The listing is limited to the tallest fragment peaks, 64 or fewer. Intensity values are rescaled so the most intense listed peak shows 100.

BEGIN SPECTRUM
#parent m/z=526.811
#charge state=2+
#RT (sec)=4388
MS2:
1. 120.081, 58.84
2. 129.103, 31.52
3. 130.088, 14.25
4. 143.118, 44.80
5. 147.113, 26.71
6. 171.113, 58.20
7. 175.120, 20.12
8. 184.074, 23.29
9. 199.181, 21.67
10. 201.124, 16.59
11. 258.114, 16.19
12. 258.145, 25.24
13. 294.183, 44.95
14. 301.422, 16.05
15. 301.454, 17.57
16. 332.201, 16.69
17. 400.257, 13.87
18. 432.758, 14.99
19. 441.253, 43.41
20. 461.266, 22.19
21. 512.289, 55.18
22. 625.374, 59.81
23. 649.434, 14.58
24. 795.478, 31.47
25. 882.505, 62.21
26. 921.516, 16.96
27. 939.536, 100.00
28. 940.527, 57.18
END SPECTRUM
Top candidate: LGSGLLAFFK (prob. 99%)
Chemical formula: C52H81N11O12 | Calculated monoisotopic mass: 1051.6066 Da | Explained intensity: 77% | Cleavages seen: 8 of 9 | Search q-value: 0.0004 | Taxon: Danio rerio | Measured neutral mass: 1051.607 Da | Residues the ladder does not order: G4-L5
Assignments:
120.081	F immonium
129.103	y1-H2O
130.088	y1-NH3
143.118	a2
147.113	y1
171.113	b2
258.145	b3
294.183	y2
332.201	internal-LAF
432.758	y8-H2O++
441.253	y3
461.266	y9-H2O++
512.289	y4
625.374	y5
795.478	y7
882.505	y8
921.516	y9-H2O
939.536	y9

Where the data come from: Material from Danio rerio was analysed. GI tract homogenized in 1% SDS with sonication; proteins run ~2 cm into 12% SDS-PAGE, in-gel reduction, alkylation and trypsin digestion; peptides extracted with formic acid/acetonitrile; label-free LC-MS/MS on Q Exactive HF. The sample: material: gastrointestinal tract. The protein sample was treated with trypsin for digestion. Spectra were recorded on Q Exactive HF using HCD fragmentation.